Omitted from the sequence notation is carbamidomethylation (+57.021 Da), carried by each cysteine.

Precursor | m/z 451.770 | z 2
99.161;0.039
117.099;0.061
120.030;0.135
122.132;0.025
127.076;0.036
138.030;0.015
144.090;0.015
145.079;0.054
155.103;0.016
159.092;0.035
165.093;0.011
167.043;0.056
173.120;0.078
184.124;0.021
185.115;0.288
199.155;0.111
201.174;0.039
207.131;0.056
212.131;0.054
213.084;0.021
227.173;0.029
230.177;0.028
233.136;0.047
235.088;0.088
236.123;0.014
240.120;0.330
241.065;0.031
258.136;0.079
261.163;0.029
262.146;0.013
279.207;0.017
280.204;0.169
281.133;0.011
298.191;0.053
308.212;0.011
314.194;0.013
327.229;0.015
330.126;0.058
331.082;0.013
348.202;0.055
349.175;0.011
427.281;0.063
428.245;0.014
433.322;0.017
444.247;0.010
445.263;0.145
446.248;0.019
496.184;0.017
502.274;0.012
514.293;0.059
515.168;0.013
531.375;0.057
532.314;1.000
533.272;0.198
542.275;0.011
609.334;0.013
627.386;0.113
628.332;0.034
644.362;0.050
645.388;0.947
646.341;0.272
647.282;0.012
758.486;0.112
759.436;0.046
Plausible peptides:
1) GSILSFLR[Label:13C(6)15N(4)] (confidence 0.98)
Elemental formula: C35[13C]6H69N7[15N]4O11
Share of listed intensity explained: 46%
Bonds covered: 4 of 7
From protein: Nardilysin (NRDC, O43847)
Protein positions: 471-478
Precursor neutral mass: 901.525 Da
Residues the ladder does not order: G1-S2, F6-R8
Explained peaks:
- IL internal, 227.173
- b(3), 258.136
- y(5)-18^2, 314.194
- y(3)-17, 428.245
- y(3), 445.263
- y(4)-18, 514.293
- y(4), 532.314
- y(5)-18, 627.386
- y(5), 645.388
- y(6), 758.486

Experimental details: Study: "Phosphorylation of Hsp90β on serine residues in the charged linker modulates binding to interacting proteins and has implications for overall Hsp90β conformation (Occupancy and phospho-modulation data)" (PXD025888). Organism of origin: Homo sapiens. Instrument | Orbitrap Fusion.